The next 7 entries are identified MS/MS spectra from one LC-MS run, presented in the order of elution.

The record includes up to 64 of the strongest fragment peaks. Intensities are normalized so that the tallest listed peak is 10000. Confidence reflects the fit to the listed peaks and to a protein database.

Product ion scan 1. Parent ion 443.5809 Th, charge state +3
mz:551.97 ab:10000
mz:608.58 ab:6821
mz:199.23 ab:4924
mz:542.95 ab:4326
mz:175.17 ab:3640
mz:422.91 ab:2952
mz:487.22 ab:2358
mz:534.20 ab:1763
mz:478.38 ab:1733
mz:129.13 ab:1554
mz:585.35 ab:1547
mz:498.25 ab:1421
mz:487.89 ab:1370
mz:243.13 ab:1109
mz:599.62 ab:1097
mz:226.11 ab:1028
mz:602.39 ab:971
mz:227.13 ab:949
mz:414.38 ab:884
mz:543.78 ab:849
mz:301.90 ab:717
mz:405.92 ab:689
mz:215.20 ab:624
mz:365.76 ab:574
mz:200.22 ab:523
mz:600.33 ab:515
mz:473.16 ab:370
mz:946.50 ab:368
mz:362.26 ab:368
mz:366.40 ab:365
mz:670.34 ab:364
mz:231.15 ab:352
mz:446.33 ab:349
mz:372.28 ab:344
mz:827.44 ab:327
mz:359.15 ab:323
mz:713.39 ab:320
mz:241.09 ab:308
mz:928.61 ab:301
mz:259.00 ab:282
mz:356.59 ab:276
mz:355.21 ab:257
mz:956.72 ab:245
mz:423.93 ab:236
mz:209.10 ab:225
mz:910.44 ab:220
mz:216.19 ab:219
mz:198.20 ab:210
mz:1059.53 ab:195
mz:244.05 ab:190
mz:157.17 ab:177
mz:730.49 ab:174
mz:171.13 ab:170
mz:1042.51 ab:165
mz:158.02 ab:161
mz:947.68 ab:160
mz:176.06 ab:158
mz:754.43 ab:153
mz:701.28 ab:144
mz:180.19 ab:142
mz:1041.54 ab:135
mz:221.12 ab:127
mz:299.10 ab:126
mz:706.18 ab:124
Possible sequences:
#1 LLEENKSPSRR (near certain)
Mass error: +0.0 ppm; Explained intensity: 70%; Source protein: Isocitrate dehydrogenase [NADP] (MSMEG_1654, A0QSZ3); Organism: Mycolicibacterium smegmatis; Observed mass: 1327.721 Da; Residues whose order the peaks leave open: S7-R10
Annotation: 175.17: y(1), 199.23: a(2), 243.13: b(4)++, 301.90: y(5)++, 355.21: b(6)-H2O++, 365.76: y(6)++, 422.91: y(7)++, 478.38: y(8)-H2O++, 487.22: y(8)++, 498.25: y(4)-NH3, 542.95: y(9)-H2O++, 551.97: y(9)++, 585.35: y(5)-NH3, 599.62: y(10)-H2O++ or b(5), 602.39: y(5), 608.58: y(10)++, 730.49: y(6), 827.44: y(7)-NH3

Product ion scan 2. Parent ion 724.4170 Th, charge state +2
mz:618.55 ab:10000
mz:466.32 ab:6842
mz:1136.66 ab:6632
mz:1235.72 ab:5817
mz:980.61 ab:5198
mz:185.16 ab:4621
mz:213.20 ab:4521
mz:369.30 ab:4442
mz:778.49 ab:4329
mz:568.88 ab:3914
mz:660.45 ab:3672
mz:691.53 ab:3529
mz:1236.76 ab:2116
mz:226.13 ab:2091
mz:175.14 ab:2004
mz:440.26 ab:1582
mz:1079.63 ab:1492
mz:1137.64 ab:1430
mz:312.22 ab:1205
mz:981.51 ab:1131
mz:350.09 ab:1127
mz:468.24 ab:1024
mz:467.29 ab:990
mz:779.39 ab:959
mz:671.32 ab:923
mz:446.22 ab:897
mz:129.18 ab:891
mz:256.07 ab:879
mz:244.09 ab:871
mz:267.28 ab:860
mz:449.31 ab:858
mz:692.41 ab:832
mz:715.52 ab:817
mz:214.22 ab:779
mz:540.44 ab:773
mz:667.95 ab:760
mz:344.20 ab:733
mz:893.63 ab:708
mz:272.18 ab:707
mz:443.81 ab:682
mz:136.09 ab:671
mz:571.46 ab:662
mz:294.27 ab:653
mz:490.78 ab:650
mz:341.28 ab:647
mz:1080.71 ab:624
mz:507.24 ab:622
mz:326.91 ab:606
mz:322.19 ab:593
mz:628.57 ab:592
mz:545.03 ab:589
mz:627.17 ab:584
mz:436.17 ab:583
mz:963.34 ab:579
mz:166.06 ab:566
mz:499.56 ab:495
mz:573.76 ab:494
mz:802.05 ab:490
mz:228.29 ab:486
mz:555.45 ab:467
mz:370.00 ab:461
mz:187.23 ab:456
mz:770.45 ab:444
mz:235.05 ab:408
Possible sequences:
#1 LVVGVSDSPKPPPR (near certain)
Mass error: -0.0 ppm; Explained intensity: 76%; Source protein: 6-phosphogluconolactonase (pgl, A0QWX6); Organism: Mycolicibacterium smegmatis; Observed mass: 1446.819 Da; Residues whose order the peaks leave open: G4-V5, P9-K10
Annotation: 175.14: y(1), 185.16: a(2), 213.20: b(2), 272.18: y(2), 294.27: b(3)-H2O, 312.22: b(3), 341.28: a(4), 369.30: y(3) or b(4), 440.26: a(5), 449.31: y(4)-NH3, 466.32: y(4), 467.29: y(4) 13C, 468.24: b(5), 490.78: y(9)++, 555.45: b(6), 568.88: y(11)++, 618.55: y(12)++, 667.95: y(13)++, 691.53: y(6), 692.41: y(6) 13C, 715.52: precursor-H2O++, 778.49: y(7), 779.39: y(7) 13C, 893.63: y(8), 980.61: y(9), 981.51: y(9) 13C, 1079.63: y(10) or b(11), 1136.66: y(11), 1137.64: y(11) 13C, 1235.72: y(12), 1236.76: y(12) 13C

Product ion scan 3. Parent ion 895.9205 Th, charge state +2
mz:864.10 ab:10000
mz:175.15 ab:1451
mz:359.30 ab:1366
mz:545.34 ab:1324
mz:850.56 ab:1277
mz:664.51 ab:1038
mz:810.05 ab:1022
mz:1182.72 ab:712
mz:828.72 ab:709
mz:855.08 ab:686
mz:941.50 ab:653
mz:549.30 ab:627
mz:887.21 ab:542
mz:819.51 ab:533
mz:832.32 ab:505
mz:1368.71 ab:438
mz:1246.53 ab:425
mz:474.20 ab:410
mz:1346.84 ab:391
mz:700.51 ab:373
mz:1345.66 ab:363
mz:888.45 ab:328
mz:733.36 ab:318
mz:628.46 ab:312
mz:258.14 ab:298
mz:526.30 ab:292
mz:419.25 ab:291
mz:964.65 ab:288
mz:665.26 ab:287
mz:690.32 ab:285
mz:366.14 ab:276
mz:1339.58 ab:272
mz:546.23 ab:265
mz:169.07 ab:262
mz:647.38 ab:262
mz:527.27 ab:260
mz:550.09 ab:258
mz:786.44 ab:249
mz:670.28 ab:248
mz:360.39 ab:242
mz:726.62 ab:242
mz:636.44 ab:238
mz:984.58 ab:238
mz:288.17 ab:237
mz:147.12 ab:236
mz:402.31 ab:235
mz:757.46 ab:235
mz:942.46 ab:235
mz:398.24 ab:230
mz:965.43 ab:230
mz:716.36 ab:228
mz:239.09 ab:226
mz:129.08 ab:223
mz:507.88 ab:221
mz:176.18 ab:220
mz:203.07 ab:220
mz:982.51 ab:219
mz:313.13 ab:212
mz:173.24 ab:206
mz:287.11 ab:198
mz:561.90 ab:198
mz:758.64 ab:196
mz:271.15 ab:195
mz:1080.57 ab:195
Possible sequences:
#1 M(+15.99)NSDTERPALDADAIR (near certain)
Mass error: -0.0 ppm; Explained intensity: 29%; Source protein: biotin--[biotin carboxyl-carrier protein] ligase (birA, I7G4Z9); Organism: Mycolicibacterium smegmatis; Observed mass: 1789.826 Da; Residues whose order the peaks leave open: M1-D4, T5-E6, P8-D11
Annotation: 175.15: y(1), 271.15: y(2)-NH3, 288.17: y(2), 359.30: y(3), 360.39: y(3) 13C, 474.20: y(4), 545.34: y(5), 546.23: y(5) 13C, 549.30: y(10)++, 664.51: y(12)++, 832.32: b(7)-H2O, 850.56: b(7), 941.50: y(9), 942.46: y(9) 13C, 1080.57: y(10)-NH3, 1246.53: b(11)

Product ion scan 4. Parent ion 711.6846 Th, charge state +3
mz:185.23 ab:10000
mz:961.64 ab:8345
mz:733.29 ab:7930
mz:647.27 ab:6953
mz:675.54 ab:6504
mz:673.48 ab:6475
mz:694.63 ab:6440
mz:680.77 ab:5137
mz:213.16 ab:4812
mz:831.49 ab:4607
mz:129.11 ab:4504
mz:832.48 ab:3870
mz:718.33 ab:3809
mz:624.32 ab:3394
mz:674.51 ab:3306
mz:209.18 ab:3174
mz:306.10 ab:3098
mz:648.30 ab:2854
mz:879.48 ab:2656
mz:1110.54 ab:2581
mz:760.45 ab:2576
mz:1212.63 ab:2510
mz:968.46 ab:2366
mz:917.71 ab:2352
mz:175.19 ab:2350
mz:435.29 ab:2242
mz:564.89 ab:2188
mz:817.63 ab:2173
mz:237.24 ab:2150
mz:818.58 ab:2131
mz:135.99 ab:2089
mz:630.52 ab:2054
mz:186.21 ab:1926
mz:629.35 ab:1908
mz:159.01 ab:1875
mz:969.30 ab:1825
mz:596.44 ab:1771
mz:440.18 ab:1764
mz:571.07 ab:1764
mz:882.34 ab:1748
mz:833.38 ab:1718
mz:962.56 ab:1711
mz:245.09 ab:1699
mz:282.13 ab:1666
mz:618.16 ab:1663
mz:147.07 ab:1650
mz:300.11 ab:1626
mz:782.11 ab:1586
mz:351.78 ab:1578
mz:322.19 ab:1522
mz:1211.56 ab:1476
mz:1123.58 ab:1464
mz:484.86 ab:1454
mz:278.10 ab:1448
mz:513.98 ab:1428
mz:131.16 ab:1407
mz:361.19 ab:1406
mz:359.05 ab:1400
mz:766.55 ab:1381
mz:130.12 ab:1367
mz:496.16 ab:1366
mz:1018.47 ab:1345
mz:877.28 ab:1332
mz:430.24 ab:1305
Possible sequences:
#1 VLSAEAVDHGSVHLAPDEMR (near certain)
Mass error: -0.0 ppm; Explained intensity: 33%; Source protein: NAD kinase (ppnK, I7FN33); Organism: Mycolicibacterium smegmatis; Observed mass: 2132.032 Da; Residues whose order the peaks leave open: V1-L2, V7-H9, G10-V12, P16-D17
Annotation: 175.19: y(1), 185.23: a(2), 213.16: b(2), 282.13: b(3)-H2O, 300.11: b(3), 306.10: y(2), 435.29: y(3), 484.86: y(8)++, 647.27: y(5), 648.30: y(5) 13C, 718.33: y(6), 782.11: y(14)++, 817.63: y(15)++, 831.49: y(7), 882.34: y(16)++, 917.71: y(17)++, 968.46: y(8), 969.30: y(8) 13C, 1211.56: y(11)

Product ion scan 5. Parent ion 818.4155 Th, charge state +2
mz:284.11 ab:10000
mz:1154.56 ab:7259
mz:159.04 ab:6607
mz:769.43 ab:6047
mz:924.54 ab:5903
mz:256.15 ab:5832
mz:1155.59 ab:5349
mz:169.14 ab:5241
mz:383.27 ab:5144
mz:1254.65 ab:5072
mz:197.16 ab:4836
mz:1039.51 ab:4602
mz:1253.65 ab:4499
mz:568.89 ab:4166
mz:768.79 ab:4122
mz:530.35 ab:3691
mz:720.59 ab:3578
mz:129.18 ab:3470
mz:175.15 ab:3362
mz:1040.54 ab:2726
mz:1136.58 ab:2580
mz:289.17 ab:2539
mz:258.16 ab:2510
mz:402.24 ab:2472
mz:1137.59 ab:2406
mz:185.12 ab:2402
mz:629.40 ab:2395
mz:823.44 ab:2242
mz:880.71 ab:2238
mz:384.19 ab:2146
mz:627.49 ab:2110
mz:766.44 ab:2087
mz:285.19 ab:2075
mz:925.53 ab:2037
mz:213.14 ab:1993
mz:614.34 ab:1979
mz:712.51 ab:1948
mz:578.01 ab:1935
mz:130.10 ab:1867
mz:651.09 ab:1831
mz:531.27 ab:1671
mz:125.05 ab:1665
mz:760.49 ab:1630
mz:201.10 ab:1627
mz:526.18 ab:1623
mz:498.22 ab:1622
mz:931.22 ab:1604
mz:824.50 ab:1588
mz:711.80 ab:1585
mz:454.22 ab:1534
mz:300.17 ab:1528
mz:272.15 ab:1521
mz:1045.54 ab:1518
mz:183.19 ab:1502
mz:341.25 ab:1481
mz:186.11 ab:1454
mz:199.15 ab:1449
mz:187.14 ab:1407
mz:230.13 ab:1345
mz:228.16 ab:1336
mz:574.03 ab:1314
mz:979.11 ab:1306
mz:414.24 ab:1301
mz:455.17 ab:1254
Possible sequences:
#1 VPWVDDTGHVQINR (near certain)
Mass error: -0.0 ppm; Explained intensity: 50%; Source protein: Glutamate dehydrogenase (MSMEI_5292, I7GFB9); Organism: Mycolicibacterium smegmatis; Observed mass: 1634.816 Da; Residues whose order the peaks leave open: none
Annotation: 159.04: immonium W, 169.14: a(2), 175.15: y(1), 197.16: b(2), 272.15: y(2)-NH3, 289.17: y(2), 383.27: b(3), 402.24: y(3), 530.35: y(4), 531.27: y(4) 13C, 578.01: y(10)++, 627.49: y(11)++, 629.40: y(5), 720.59: y(12)++, 766.44: y(6), 768.79: y(13)++, 823.44: y(7), 924.54: y(8), 925.53: y(8) 13C, 1039.51: y(9), 1040.54: y(9) 13C, 1136.58: y(10)-H2O, 1154.56: y(10), 1155.59: y(10) 13C, 1253.65: y(11)

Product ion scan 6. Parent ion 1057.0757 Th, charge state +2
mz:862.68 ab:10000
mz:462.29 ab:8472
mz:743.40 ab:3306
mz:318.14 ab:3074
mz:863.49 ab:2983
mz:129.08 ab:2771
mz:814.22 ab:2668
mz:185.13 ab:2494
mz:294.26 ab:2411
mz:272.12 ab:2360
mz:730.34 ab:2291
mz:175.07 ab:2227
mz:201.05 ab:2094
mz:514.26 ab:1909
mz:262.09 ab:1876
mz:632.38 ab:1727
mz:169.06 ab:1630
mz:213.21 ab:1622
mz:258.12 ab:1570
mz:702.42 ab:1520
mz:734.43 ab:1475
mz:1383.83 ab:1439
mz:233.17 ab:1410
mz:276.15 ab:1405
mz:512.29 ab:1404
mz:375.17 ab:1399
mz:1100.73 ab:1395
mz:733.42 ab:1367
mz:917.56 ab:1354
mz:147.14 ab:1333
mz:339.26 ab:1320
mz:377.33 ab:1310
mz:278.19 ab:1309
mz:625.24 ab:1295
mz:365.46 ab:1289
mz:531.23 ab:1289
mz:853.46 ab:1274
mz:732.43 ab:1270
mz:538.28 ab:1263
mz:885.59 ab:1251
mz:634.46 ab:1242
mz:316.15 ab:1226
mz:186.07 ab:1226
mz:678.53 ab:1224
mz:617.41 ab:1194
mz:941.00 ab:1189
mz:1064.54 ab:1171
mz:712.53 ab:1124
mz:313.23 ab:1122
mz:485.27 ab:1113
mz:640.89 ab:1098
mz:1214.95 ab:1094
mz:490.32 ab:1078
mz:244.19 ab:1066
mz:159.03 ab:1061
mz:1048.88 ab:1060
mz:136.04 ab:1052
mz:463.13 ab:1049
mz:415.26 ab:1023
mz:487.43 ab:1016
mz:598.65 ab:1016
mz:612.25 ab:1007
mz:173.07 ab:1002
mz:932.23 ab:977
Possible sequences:
#1 SIAYHGTPQGALAITGIPAFK (near certain)
Mass error: +0.0 ppm; Explained intensity: 35%; Observed mass: 2112.137 Da; Residues whose order the peaks leave open: S1-I2, Y4-G6, P8-L12, G16-I17, P18-A19
Annotation: 129.08: y(1)-H2O, 136.04: immonium Y, 147.14: y(1), 173.07: a(2), 201.05: b(2), 244.19: a(3), 272.12: b(3), 276.15: y(2)-H2O, 294.26: y(2), 462.29: y(4), 463.13: y(4) 13C, 632.38: y(6), 634.46: b(13)++, 702.42: a(7), 730.34: b(7), 733.42: y(7), 743.40: y(15)++, 917.56: y(9), 1383.83: y(14)

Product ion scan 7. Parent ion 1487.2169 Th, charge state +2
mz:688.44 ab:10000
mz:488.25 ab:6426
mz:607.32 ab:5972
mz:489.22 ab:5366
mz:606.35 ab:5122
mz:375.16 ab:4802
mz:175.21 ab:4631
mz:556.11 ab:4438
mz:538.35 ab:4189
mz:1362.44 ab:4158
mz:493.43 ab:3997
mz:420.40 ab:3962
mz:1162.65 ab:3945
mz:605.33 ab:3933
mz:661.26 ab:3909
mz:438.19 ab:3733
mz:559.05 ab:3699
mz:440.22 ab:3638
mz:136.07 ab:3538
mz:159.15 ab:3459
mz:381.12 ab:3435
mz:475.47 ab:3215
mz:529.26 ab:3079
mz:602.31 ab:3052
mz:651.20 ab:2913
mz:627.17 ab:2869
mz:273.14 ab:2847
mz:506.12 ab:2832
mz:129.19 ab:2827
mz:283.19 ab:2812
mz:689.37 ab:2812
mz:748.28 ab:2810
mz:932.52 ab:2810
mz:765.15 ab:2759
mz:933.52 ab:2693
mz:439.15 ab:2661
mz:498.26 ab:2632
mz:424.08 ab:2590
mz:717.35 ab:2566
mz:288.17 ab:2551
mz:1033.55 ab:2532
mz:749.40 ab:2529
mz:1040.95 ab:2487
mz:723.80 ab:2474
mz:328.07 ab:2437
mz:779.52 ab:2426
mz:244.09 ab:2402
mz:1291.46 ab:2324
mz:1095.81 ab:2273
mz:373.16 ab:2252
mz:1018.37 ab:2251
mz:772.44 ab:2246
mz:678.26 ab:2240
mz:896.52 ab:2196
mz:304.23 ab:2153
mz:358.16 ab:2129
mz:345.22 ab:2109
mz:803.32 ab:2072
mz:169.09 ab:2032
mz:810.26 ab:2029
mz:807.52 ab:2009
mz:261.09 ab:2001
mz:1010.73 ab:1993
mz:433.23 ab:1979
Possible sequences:
#1 GSQFYLSLFWAQALAEQTEDAELAER (very likely)
Mass error: +0.0 ppm; Explained intensity: 29%; Source protein: Isocitrate dehydrogenase [NADP] (MSMEG_1654, A0QSZ3); Organism: Mycolicibacterium smegmatis; Observed mass: 2972.419 Da; Residues whose order the peaks leave open: G1-Q3, Y5-L8, F9-Q17, A21-E22
Annotation: 136.07: immonium Y, 159.15: immonium W, 175.21: y(1), 273.14: b(3), 304.23: y(2), 358.16: y(3)-NH3, 375.16: y(3), 420.40: b(4), 488.25: y(4), 678.26: b(6)-H2O, 688.44: y(6), 689.37: y(6) 13C, 803.32: y(7), 896.52: b(8), 932.52: y(8), 1033.55: y(9)

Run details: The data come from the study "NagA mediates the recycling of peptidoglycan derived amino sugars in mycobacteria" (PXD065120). Sample source (organism): Mycolicibacterium smegmatis. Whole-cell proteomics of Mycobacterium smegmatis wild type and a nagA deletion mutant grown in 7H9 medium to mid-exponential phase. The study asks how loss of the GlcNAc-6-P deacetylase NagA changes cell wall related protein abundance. Sample details: material: whole cells; medium: Middlebrook 7H9; time: mid-exponential phase (OD600 0.8); genotype: wild type. Protein cleavage by trypsin. Source instrument: Orbitrap Fusion. MS2 resolution: low (0.5 m/z tolerance).